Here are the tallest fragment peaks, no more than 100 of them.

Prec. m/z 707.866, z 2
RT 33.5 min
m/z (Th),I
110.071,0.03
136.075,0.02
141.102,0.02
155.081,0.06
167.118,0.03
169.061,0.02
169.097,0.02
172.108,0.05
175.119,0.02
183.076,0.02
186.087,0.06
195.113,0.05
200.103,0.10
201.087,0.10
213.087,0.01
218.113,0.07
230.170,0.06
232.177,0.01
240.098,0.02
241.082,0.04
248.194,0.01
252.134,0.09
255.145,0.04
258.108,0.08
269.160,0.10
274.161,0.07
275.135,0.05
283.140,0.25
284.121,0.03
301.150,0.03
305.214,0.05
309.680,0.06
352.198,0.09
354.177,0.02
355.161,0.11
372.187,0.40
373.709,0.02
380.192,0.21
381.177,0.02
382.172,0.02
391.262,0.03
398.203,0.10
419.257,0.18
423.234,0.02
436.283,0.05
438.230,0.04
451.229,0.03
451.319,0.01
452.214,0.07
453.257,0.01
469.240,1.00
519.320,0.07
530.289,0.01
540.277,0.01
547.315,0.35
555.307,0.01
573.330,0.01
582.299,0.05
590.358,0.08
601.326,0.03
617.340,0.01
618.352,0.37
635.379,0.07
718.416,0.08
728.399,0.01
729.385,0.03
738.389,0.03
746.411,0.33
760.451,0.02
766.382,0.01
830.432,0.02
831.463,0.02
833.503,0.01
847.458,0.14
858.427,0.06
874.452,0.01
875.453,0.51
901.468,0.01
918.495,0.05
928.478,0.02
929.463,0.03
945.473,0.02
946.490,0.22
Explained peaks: 218.113 [y2] | 275.135 [y3] | 372.187 [y4] | 469.240 [y5] | 540.277 [y6] | 419.257 [b1] | 547.315 [b2] | 618.352 [b3] | 746.411 [b4] | 875.453 [b5] | 946.490 [b6] | 200.103 [y2-H2O] | 201.087 [y2-NH3] | 258.108 [y3-NH3] | 354.177 [y4-H2O] | 355.161 [y4-NH3] | 452.214 [y5-NH3] | 530.289 [b2-NH3] | 601.326 [b3-NH3] | 728.399 [b4-H2O] | 729.385 [b4-NH3] | 858.427 [b5-NH3] | 928.478 [b6-H2O] | 929.463 [b6-NH3] | 391.262 [a1] | 519.320 [a2] | 590.358 [a3] | 718.416 [a4] | 847.458 [a5] | 918.495 [a6] | 141.102 [internal AP-CO] | 155.081 [internal PG] | 167.118 [internal PP-CO] | 169.097 [internal AP] | 186.087 [internal GQ] | 195.113 [internal PP] | 252.134 [internal PPG] | 283.140 [internal PGQ] | 380.192 [internal PPGQ] | 305.214 [whole tag]
Candidate: [+304.2071]-NQAQEAPPGQA
Probability: 99%
Close rivals: -
Modified residues: a TMTpro tag on the N-terminus | Formula: C53[13C]7H96N16[15N]2O21 | Monoisotopic mass: 1413.7173 Da | Bond coverage: 9 of 10 | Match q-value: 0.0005 | Taxon: Mus musculus | Observed mass: 1413.717 Da | Order not fixed by the main ion series: Q10-A11

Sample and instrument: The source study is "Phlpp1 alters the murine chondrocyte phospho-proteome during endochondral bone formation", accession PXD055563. The material is from Mus musculus. Conditions of this sample: material: chondrocytes; extract: total protein (unenriched); fraction: 09. Enzymatic digestion was performed using trypsin. Instrument: Orbitrap Fusion Lumos.